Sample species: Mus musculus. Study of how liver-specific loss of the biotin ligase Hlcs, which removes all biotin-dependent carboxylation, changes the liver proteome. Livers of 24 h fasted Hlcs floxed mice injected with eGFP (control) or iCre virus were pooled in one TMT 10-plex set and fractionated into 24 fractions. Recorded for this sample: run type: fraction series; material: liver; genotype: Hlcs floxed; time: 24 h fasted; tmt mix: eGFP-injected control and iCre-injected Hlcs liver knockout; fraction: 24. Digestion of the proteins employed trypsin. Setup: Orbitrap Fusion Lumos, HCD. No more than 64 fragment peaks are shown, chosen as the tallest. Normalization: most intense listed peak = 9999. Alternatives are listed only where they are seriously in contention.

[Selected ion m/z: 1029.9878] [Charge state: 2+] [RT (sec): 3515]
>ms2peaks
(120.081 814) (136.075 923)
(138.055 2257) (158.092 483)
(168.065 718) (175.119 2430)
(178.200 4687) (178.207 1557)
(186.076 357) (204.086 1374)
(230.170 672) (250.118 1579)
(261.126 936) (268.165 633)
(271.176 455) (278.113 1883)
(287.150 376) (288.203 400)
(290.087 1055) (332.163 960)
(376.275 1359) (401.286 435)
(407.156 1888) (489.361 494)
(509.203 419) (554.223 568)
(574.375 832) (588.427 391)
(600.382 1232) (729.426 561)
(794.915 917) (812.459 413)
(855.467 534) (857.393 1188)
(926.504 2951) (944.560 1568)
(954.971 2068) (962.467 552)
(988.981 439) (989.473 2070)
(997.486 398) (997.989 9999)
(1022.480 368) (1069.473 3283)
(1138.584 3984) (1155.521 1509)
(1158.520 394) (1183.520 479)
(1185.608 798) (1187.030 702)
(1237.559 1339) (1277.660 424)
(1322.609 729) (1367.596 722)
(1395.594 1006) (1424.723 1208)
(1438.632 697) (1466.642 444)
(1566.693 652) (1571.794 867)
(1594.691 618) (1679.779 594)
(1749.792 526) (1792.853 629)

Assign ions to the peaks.
120.081 is imm F | 136.075 is imm Y | 158.092 is y1-NH3 | 175.119 is y1 | 250.118 is a2 | 271.176 is y2-NH3 | 278.113 is b2 | 288.203 is y2 | 401.286 is y3 | 407.156 is b3 | 554.223 is b4 | 600.382 is y5 | 729.426 is y6 | 812.459 is y7-CH4SO | 857.393 is b6 | 926.504 is y8-CH4SO | 997.989 is precursor-CH4SO(2+) | 1069.473 is b8 | 1138.584 is y10-CH4SO | 1155.521 is a9 | 1183.520 is b9 | 1395.594 is b11-CH4SO | 1466.642 is b12-CH4SO | 1594.691 is b13-CH4SO

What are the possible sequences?
NYEFFRPDNM[Oxidation]EAQLIR
Chance of being right: 99%

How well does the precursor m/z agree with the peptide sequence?
The theoretical value, m/z 1029.9887, yields a relative error of -0.9 ppm.

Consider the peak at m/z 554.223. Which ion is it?
The identity of the m/z 554.223 peak is b4: the first 4 residues (NYEF), charge 1+.

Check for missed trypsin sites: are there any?
No site was missed.